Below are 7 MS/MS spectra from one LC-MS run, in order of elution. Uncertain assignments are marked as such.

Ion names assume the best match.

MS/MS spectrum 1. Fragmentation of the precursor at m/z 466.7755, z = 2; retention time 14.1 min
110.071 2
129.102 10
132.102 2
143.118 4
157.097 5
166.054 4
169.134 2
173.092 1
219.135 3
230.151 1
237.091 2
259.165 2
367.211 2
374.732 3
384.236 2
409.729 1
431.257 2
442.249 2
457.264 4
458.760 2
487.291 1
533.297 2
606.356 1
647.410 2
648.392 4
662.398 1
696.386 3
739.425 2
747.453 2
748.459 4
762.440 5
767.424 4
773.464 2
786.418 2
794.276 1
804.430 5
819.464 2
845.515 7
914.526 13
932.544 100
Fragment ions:
y1 +L: 132.10
y2 +S: 219.14
y6: 647.41
y7 +T: 748.46
y7++: 374.73
y8 +P: 845.52
a2: 157.10
precursor: 932.54
Peptide call: SPTAKTKSL - 0.90
Mods: none
Molecular formula: C40H73N11O14
Error: +2.8 ppm
Protein's organism: Homo sapiens

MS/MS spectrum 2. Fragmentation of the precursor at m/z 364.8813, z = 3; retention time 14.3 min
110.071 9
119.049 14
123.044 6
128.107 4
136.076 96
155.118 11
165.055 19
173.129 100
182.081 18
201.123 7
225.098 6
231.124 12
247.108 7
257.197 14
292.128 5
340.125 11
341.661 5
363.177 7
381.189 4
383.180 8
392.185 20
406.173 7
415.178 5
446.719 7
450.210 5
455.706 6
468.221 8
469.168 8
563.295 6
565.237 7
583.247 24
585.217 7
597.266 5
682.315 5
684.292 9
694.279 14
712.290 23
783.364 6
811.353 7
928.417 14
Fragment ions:
y2-H2O: 201.12
imm H: 110.07
Peptide call: RPQLHKNTV - 0.60; VTSIGQLVLY - 0.05; something else - 0.35
More than one sequence is compatible with the scan.

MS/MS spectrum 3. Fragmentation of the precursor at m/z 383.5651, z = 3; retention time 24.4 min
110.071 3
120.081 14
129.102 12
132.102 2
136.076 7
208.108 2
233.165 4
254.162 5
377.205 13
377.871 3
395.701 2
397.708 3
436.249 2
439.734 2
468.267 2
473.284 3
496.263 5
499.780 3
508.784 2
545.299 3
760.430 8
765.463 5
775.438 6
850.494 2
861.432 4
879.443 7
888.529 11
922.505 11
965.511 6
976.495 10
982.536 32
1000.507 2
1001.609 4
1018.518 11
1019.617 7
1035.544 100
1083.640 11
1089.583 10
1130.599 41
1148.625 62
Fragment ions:
y1 +L: 132.10
y4 +QER: 545.30
y6 +SK: 760.43
y7 +K: 888.53
y8 +I: 1001.61
y7-NH3++: 436.25
a2: 233.17
imm F: 120.08
Peptide call: FIKSKQERL - 0.90
Mods: none
Molecular formula: C52H89N15O14
Error: +1.8 ppm
Protein's organism: Homo sapiens

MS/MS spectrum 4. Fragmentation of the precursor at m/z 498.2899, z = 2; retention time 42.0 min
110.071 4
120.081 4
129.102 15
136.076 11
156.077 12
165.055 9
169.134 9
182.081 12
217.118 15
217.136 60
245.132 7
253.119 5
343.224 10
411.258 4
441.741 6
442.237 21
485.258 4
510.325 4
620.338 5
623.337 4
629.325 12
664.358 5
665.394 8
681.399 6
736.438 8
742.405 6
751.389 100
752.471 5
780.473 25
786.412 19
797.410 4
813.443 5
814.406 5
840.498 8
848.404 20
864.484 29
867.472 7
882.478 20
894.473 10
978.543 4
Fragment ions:
y1 +H: 156.08
y6: 665.39
y7 +A: 736.44
y8 +M: 867.47
b8: 840.50
imm H: 110.07
Peptide call: KMAPTVLVH - 0.90
Mods: none
Molecular formula: C45H78N12O11S
Error: +1.9 ppm
Protein's organism: Homo sapiens

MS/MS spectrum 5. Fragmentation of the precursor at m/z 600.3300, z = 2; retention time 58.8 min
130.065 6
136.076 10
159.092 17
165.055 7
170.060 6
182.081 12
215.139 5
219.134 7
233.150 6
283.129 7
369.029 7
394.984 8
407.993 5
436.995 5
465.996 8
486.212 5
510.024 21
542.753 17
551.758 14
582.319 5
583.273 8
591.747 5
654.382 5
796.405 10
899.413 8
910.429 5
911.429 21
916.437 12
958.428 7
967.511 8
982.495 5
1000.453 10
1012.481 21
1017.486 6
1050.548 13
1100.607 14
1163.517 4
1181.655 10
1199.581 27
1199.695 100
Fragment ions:
y2 +TL: 233.15
b6: 654.38
b9 +PDT: 967.51
y2-H2O: 215.14
b10-H2O: 1050.55
Peptide call: VPKEISPDTTL - 0.60; something else - 0.40

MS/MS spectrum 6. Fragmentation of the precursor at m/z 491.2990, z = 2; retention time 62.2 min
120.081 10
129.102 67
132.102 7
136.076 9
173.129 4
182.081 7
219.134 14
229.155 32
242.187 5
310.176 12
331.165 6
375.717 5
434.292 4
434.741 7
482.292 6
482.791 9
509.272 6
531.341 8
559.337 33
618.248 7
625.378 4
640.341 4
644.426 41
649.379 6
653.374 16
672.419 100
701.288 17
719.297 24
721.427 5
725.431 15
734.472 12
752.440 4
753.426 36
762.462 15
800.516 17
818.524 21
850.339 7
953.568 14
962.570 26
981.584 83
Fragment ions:
y1 +Y: 182.08
y2 +K: 310.18
b5: 559.34
b6 +I: 672.42
b7 +K: 800.52
a5: 531.34
a6: 644.43
precursor-H2O++: 482.29
precursor: 981.58
imm F: 120.08
imm Y: 136.08
Peptide call: FRGVVIKY - 0.90
Mods: none
Molecular formula: C48H76N12O10
Error: +2.8 ppm
Protein's organism: Homo sapiens

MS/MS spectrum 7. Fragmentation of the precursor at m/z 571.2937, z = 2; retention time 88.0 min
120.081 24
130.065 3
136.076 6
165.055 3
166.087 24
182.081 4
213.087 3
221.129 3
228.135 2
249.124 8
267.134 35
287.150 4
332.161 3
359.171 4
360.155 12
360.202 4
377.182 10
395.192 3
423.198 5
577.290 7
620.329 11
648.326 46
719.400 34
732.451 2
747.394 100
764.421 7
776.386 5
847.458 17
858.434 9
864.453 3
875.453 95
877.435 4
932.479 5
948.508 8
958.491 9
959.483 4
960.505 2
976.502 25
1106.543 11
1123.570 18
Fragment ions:
y1 +F: 166.09
y2 +T: 267.13
y3 +Q: 395.19
b4: 577.29
b5 +A: 648.33
b6 +V: 747.39
b7 +Q: 875.45
b8 +T: 976.50
y2-H2O: 249.12
y3-H2O: 377.18
b2-NH3: 287.15
b7-NH3: 858.43
b8-H2O: 958.49
b8-NH3: 959.48
a5: 620.33
a6: 719.40
a7: 847.46
a8: 948.51
internal-VQ: 228.14
imm F: 120.08
Peptide call: FRSWAVQTF - 0.99
Mods: none
Molecular formula: C55H76N14O13
Error: +1.1 ppm
Protein's organism: Homo sapiens

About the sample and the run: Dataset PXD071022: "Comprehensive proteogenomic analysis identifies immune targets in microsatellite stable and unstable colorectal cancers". The sample was obtained from Homo sapiens. Conditions of this sample: material: primary tumor tissue (colon); clinical group: colorectal adenocarcinoma; extract: HLA class I peptides (W6/32 immunoprecipitation). Protease treatment was omitted before the peptides were measured. Acquired on Orbitrap Ascend.